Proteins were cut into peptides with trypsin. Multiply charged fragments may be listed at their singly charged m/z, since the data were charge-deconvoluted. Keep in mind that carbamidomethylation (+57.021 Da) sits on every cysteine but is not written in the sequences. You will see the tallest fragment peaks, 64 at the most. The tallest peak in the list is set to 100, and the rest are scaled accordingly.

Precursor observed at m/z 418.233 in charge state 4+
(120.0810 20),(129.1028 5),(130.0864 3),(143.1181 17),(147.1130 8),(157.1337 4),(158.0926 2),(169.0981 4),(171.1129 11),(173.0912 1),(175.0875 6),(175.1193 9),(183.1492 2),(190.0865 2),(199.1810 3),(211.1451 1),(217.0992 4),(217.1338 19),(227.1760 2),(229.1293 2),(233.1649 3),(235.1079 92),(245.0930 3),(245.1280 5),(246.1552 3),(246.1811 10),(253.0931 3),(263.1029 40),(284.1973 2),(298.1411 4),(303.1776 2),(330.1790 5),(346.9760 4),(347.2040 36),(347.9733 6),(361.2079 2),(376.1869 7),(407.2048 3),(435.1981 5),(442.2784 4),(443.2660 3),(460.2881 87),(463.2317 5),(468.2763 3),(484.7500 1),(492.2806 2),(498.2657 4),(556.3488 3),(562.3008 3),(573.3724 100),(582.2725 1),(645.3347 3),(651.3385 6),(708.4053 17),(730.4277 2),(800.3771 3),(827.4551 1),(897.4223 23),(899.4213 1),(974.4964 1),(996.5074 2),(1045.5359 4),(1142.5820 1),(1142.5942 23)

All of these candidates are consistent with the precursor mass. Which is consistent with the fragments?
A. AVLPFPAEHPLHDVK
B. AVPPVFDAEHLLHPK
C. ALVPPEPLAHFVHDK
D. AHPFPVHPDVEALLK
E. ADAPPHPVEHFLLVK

A, sequence AVLPFPAEHPLHDVK. b and y ions matched to peaks: 11 for A, 2 for B, 4 for C, 1 for D and 3 for E.

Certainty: 99%
Ions assigned: y_10 1142.59; immonium F 120.08; a_2 143.12; y_6 708.41; b_2 171.11; y_2 246.18; y_1 147.11; y_1-H2O 129.10; y_4 498.27; y_9 1045.54; y_1-NH3 130.09; y_11^2+ 645.33; b_3 284.20; y_3 361.21; y_7-H2O 827.46; y_8 974.50